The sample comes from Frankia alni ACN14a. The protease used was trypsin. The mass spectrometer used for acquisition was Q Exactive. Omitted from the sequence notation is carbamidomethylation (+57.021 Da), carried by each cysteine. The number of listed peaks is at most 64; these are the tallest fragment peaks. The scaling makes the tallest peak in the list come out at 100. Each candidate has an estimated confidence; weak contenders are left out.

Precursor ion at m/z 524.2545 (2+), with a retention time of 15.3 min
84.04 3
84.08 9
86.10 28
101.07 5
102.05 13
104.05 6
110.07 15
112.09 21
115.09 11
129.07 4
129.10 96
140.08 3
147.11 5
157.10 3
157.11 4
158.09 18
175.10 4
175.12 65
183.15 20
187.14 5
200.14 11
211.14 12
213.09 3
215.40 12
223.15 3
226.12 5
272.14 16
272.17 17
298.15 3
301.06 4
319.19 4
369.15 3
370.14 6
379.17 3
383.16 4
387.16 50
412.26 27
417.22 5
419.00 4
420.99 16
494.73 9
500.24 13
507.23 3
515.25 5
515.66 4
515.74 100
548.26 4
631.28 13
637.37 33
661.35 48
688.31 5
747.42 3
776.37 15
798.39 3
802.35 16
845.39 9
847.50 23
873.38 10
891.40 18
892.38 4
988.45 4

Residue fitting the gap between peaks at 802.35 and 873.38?
They sit 71.03 apart, and that matches alanine (A) (residue mass 71.04).

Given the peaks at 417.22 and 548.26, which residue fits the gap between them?
The spacing of 131.04 matches methionine (M), whose residue mass is 131.04.

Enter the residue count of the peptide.
A total of 9 residues.

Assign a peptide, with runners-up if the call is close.
1. RDDLMGNAR (prob. 0.99)

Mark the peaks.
[(175.12, "y1"), (417.22, "y4"), (548.26, "y5"), (661.35, "y6"), (776.37, "y7"), (891.40, "y8"), (272.14, "b2"), (387.16, "b3"), (500.24, "b4"), (631.28, "b5"), (688.31, "b6"), (802.35, "b7"), (873.38, "b8"), (157.11, "y1-18"), (158.09, "y1-17"), (369.15, "b3-18"), (370.14, "b3-17"), (845.39, "a8"), (515.25, "precursor-18^2+"), (515.74, "precursor-17^2+"), (86.10, "imm. L/I"), (104.05, "imm. M"), (112.09, "imm. R-17")]

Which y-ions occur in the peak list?
y1, y4, y5, y6, y7 and y8.